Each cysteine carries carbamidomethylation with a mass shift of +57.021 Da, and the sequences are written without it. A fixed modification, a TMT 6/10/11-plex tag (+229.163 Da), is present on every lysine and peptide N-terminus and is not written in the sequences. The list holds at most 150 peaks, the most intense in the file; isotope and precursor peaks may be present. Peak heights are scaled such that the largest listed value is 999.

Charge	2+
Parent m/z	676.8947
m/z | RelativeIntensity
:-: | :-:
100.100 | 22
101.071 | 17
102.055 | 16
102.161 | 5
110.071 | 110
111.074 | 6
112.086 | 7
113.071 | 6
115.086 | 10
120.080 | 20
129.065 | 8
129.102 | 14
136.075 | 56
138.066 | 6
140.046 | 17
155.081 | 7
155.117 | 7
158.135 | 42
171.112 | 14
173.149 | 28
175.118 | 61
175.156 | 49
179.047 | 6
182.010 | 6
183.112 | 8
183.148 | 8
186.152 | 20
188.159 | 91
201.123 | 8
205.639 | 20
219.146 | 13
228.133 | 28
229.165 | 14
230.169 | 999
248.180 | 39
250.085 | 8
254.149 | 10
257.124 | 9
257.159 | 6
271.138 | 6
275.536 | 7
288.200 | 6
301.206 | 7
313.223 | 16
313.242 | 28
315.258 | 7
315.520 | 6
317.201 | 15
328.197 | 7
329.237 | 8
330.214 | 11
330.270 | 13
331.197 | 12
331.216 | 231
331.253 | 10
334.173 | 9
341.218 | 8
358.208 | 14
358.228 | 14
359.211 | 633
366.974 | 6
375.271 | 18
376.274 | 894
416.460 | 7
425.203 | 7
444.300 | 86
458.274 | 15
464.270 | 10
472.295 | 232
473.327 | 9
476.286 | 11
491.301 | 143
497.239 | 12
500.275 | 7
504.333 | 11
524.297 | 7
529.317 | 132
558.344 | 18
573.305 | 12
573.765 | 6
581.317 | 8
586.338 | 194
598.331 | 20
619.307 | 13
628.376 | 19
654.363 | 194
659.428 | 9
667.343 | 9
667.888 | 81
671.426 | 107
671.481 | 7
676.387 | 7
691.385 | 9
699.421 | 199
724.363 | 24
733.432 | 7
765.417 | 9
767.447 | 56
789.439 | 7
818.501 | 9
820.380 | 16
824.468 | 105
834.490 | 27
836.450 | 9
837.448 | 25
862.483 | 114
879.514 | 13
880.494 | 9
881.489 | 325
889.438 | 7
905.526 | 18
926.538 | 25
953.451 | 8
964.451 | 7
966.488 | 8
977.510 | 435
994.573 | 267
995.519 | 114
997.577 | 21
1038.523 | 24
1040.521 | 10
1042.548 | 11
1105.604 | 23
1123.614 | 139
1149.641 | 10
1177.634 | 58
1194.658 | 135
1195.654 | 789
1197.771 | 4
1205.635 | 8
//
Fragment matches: y1 +K at 376.274; y2 +D at 491.301; y3 +Y at 654.363; y4 +L at 767.447; y5 +G at 824.468; y6 +G at 881.489; y7 +L at 994.573; b1 +E at 359.211; b2 +L at 472.295; b3 +G at 529.317; b4 +G at 586.338; b5 +L at 699.421; b6 +Y at 862.483; b7 +D at 977.510; a1 at 331.216; a2 at 444.300; a4 at 558.344; a5 at 671.426; a6 at 834.490; prec-18(2+) at 667.888; int. LG at 171.112; int. LGG at 228.133; int. GLY at 334.173; int. LGGL at 341.218; imm. E at 102.055; imm. Y at 136.075; whole tag at 230.169
Candidates, best first:
#1 ELGGLYDK 99%
Mods: only the fixed ones
Calculated monoisotopic mass: 1351.7753 Da
Matched intensity: 68%
Bond coverage: 7 of 7
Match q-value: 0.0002

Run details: Taxonomy: Nematostella vectensis. Conditions of this sample: material: decellularized mesoglea (extracellular matrix). Proteins were cut into peptides with trypsin. These spectra were measured on Q Exactive.